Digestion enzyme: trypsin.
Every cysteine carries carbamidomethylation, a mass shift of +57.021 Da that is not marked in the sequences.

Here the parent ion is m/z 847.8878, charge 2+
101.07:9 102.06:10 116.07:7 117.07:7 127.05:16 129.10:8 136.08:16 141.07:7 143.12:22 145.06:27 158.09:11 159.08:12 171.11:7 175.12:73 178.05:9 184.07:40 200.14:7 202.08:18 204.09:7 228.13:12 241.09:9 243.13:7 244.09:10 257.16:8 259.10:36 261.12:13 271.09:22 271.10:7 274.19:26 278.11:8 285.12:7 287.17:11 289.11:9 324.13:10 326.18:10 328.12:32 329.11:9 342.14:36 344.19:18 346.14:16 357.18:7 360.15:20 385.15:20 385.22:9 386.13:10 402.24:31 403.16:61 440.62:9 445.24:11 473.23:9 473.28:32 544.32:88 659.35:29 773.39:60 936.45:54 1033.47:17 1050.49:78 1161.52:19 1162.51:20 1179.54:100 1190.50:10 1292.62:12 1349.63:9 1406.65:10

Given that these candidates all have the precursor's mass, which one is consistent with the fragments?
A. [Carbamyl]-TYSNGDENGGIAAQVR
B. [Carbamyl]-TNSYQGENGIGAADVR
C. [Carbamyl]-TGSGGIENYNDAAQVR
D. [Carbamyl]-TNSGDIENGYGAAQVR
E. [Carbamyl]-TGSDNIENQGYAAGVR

Option C: [Carbamyl]-TGSGGIENYNDAAQVR.

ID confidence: probable, 85%
Labelled peaks: 175.12 = y1, 274.19 = y2, 402.24 = y3, 473.28 = y4, 544.32 = y5, 659.35 = y6, 773.39 = y7, 936.45 = y8, 1050.49 = y9, 1179.54 = y10, 1292.62 = y11, 1349.63 = y12, 1406.65 = y13, 145.06 = b1, 202.08 = b2, 289.11 = b3, 346.14 = b4, 403.16 = b5, 158.09 = y1-17, 257.16 = y2-17, 385.22 = y3-17, 1033.47 = y9-17, 1161.52 = y10-18, 1162.51 = y10-17, 184.07 = b2-18, 271.10 = b3-18, 328.12 = b4-18, 385.15 = b5-18, 117.07 = a1, 261.12 = a3, 143.12 = int. GI-28, 171.11 = int. GI, 200.14 = int. QV-28, 228.13 = int. QV, 243.13 = int. IE, 244.09 = int. EN, 259.10 = int. GSGG, 278.11 = int. NY, 357.18 = int. IEN, 101.07 = Q immonium, 102.06 = E immonium, 136.08 = Y immonium